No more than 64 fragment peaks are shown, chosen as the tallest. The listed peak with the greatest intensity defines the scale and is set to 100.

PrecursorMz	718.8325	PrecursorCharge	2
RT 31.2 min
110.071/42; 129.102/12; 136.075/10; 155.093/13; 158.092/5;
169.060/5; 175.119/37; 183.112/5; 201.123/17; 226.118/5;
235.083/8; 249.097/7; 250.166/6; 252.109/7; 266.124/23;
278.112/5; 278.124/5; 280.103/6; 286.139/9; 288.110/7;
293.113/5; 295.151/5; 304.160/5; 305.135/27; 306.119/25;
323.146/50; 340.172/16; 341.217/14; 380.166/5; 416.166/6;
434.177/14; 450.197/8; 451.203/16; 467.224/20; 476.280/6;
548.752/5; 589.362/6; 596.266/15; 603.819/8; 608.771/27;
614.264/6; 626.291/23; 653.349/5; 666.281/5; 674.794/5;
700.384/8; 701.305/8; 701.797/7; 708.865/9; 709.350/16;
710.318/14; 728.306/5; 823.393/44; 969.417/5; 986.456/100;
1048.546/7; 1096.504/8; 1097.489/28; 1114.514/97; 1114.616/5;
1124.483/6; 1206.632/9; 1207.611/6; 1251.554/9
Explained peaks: {"y1 +R": 175.119, "y2 +E": 304.160, "y3 +Y": 467.224, "y4 +E": 596.266, "y5 +I": 709.350, "y6 +N": 823.393, "y7 +Y": 986.456, "y8 +Q": 1114.514, "y9^2+ +H": 626.291, "b3 +ANH": 323.146, "b4 +Q": 451.203, "b5 +Y": 614.264, "b6 +N": 728.306, "y3-17": 450.197, "y8-18": 1096.504, "y8-17": 1097.489, "y8-18^2+": 548.752, "y10-17^2+": 674.794, "b2-17": 169.060, "b3-18": 305.135, "b3-17": 306.119, "b4-17": 434.177, "a2": 158.092, "a3": 295.151, "precursor-17^2+": 710.318, "NH internal": 252.109, "HQ internal": 266.124, "YN internal": 278.112, "EY internal": 293.113, "NHQ internal": 380.166, "imm. H": 110.071, "imm. Y": 136.075}
First choice: ANHQYNIEYER (0.99)
PTMs: none
Elemental formula: C62H89N19O21
Intensity explained: 71%
Bond coverage: 9 of 10
Protein: General transcription factor IIF subunit 2 (GTF2F2, P13984)
Observed mass: 1435.650 Da

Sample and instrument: Organism of origin: Homo sapiens. Experimental condition: clinical group: histologically normal; time: adult; material: B cells; extract: basic reversed-phase peptide fractionation; method: basic reversed-phase fractionation, LTQ Orbitrap Elite; fraction: 18. How were the ions fragmented? By HCD.